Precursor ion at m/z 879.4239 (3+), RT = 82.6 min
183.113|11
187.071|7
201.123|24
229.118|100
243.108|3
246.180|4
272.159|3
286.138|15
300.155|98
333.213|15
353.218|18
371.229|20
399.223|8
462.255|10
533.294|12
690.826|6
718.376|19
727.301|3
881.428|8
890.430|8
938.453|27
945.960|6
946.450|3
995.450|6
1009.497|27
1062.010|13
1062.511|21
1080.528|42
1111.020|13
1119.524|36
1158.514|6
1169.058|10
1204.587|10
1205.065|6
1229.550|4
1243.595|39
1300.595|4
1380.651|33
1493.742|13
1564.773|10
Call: LDAVDTNQNTALHYAAGYGQAESVK
Est. probability: 0.99
Lower-ranked matches: -
Modifications: none; Molecular formula: C113H174N32O41; Monoisotopic mass: 2635.2514 Da; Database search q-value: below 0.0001; From protein: STI1/HOP DP domain-containing protein (CHLRE_03g173350v5, A0A2K3DX75); Residues: 301-325; Species: Chlamydomonas reinhardtii; Neutral mass: 2635.250 Da
Identified fragments: 246.180 -> y2; 333.213 -> y3; 462.255 -> y4; 533.294 -> y5; 718.376 -> y7; 881.428 -> y8; 938.453 -> y9; 1009.497 -> y10; 1080.528 -> y11; 1243.595 -> y12; 1380.651 -> y13; 690.826 -> y13++; 1493.742 -> y14; 1564.773 -> y15; 890.430 -> y17++; 1062.010 -> y20++; 1119.524 -> y21++; 1169.058 -> y22++; 1204.587 -> y23++; 229.118 -> b2; 300.155 -> b3; 399.223 -> b4; 1062.511 -> y11-H2O; 945.960 -> y18-NH3++; 1111.020 -> y21-NH3++; 201.123 -> a2; 272.159 -> a3; 371.229 -> a4; 187.071 -> int DA; 243.108 -> int NQ; 286.138 -> int DAV

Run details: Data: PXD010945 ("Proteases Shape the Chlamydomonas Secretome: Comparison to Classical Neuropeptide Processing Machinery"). The specimen is from Chlamydomonas reinhardtii. The sample: material: soluble secretome of mating gametes; extract: SDS-PAGE gel slice, tryptic digest. The digest was prepared with trypsin. Data were collected on Orbitrap Fusion.